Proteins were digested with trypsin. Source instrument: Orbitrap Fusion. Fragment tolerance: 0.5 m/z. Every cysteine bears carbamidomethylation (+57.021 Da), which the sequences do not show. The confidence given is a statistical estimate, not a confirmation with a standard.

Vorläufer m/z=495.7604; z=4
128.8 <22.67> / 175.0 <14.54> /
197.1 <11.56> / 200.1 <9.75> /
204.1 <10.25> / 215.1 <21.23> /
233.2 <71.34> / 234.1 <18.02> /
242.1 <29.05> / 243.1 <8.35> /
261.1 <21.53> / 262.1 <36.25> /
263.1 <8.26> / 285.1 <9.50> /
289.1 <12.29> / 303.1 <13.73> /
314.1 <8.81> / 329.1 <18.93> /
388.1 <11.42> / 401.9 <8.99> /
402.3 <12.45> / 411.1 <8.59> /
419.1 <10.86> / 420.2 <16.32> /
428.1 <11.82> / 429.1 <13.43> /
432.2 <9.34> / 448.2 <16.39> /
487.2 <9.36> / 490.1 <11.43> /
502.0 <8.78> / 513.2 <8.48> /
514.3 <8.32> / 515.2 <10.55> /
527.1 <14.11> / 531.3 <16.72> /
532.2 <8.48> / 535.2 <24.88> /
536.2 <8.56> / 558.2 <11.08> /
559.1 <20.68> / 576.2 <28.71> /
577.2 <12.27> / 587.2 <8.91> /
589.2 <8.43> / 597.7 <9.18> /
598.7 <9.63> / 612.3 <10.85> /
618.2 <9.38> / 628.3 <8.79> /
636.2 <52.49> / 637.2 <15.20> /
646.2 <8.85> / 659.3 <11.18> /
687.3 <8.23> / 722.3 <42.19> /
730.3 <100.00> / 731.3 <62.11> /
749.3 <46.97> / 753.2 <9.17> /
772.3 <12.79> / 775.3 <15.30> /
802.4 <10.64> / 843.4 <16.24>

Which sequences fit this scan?
KLYNSFKPSEPLQADSR (prob. 99%)

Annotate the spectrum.
175.0 -> y(1) | 242.1 -> b(2) | 262.1 -> y(2) | 388.1 -> b(3)-NH3 | 448.2 -> y(4) | 558.2 -> y(5)-H2O | 559.1 -> y(5)-NH3 | 576.2 -> y(5) | 577.2 -> y(5) 13C | 597.7 -> b(10)^2 | 646.2 -> b(11)^2 | 722.3 -> y(13)-H2O^2 | 753.2 -> b(6) | 802.4 -> b(14)^2

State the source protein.
Uncharacterized protein (Tery_3997, Q10XK4), residues 13 to 29.

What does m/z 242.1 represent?
At m/z 242.1 the ion is b(2), which denotes the first 2 residues (KL), charge 1+.

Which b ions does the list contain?
b2, b6, b10, b11 and b14.

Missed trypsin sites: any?
Yes, 1: after K1.